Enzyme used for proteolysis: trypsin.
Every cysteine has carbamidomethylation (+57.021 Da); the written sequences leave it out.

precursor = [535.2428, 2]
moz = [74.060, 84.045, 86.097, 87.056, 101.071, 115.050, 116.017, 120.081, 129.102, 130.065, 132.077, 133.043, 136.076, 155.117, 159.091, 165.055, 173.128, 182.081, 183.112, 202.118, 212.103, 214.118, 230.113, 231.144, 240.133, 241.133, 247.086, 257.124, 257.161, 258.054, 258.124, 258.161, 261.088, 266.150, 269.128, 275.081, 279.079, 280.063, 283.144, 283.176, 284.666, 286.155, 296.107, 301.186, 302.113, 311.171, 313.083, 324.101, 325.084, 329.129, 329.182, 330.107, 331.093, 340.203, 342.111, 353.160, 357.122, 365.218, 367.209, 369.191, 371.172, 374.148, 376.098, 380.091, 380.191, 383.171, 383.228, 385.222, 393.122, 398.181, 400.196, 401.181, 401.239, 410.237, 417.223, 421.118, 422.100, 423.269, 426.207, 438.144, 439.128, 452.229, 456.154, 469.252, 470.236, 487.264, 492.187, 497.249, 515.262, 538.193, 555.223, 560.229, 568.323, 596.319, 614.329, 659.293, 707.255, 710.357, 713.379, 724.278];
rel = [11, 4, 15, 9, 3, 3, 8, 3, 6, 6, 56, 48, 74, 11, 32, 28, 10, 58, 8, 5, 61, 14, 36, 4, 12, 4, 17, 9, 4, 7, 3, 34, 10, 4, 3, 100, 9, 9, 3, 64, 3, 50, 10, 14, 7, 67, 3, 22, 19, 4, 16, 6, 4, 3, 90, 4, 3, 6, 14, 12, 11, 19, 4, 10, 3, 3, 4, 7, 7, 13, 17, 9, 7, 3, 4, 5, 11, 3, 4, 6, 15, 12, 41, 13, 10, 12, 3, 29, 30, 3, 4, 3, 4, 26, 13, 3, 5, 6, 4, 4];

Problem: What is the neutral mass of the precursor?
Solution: 1068.471 Da, calculated as (m/z − 1.00728) × 2.

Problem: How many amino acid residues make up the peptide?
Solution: 9 residues.

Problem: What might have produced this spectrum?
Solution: {"AGTVWVNCY": "firm"}

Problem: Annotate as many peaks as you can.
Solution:
342.111 y_2+
136.076 immonium Y
311.171 b_4-H2O+
212.103 b_3-H2O+
182.081 y_1+
133.043 immonium C(cam)
456.154 y_3+
230.113 b_3+
159.091 immonium W
515.262 b_5+
497.249 b_5-H2O+
596.319 b_6-H2O+
324.101 y_2-H2O+
374.148 int. VNC
400.196 int. WVN
329.182 b_4+
439.128 y_3-NH3+
301.186 a_4+
614.329 b_6+
487.264 a_5+
74.060 immonium T
87.056 immonium N
385.222 int. VWV
710.357 b_7-H2O+
438.144 y_3-H2O+
202.118 a_3+
555.223 y_4+
724.278 y_5-NH3+
101.071 a_2+
560.229 int. WVNC
538.193 y_4-NH3+